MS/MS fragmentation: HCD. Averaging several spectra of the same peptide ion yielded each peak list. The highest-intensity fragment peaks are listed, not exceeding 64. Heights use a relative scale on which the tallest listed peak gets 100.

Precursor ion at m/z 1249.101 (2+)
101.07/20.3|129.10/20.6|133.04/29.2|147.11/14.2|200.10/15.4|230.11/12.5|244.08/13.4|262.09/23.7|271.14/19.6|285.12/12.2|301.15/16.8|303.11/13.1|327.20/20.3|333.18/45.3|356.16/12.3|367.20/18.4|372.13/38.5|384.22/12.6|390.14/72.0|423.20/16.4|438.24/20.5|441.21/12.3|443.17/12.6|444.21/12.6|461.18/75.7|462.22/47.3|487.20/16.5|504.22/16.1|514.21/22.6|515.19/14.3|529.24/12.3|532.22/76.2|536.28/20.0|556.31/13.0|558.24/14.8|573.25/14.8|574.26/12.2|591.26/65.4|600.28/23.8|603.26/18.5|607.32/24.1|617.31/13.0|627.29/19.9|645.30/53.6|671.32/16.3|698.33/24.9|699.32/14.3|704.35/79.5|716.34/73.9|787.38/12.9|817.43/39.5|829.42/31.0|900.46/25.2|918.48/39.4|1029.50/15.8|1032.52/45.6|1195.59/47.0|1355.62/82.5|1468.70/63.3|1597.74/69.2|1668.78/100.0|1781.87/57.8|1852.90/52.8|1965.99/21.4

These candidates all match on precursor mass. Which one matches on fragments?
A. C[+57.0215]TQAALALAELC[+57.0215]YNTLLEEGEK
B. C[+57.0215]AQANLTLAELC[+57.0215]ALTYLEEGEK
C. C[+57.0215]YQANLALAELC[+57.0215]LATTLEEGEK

Option: A; peptide: C[+57.0215]TQAALALAELC[+57.0215]YNTLLEEGEK. b and y ions matched in the spectrum: 25 for A, 5 for B and 5 for C.

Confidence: confident
Annotation:
101.07	immonium Q
129.10	y1-H2O
133.04	a1
147.11	y1
200.10	int(QA)
230.11	int(TQ)
244.08	b2-H2O
262.09	b2
271.14	int(QAA)
301.15	int(TQA)
327.20	int(AALA)
333.18	y3
372.13	b3-H2O
384.22	int(QAAL)
390.14	b3
443.17	b4-H2O
444.21	y4-H2O
461.18	b4
462.22	y4
504.22	a5
514.21	b5-H2O
515.19	b5-NH3
532.22	b5
573.25	y5-H2O
591.26	y5
617.31	a6
627.29	b6-H2O
645.30	b6
698.33	b7-H2O
699.32	b7-NH3
704.35	y6
716.34	b7
817.43	y7
829.42	b8
900.46	b9
918.48	y8
1029.50	b10
1032.52	y9
1195.59	y10
1355.62	y11
1468.70	y12
1597.74	y13
1668.78	y14
1781.87	y15
1852.90	y16
1965.99	y17